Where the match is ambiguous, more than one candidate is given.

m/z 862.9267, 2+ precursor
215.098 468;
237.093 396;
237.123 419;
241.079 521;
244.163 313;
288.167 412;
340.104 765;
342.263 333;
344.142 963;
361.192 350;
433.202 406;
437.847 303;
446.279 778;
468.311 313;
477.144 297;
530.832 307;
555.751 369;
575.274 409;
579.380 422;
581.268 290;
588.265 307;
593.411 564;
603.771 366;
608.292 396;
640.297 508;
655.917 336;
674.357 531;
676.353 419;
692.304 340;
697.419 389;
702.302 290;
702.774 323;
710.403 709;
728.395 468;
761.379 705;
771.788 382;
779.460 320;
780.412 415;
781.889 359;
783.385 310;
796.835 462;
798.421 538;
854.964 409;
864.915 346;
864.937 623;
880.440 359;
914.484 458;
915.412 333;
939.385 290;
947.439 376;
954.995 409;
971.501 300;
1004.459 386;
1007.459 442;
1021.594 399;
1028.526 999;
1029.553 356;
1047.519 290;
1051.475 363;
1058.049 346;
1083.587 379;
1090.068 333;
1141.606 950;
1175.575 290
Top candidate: NLSPYVSNELLEEAF, 65%; alternatively none of these, 35%
Interpreted peaks:
237.12 y2
608.29 y5
1051.48 y9
575.27 b5
674.36 b6
761.38 b7
1004.46 b9
947.44 y8-NH3

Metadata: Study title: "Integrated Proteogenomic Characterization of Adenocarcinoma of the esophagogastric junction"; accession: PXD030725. Source species: Homo sapiens. Experimental condition: material: esophagogastric junction tissue. Proteins were cut into peptides with trypsin. Spectra from autoflex.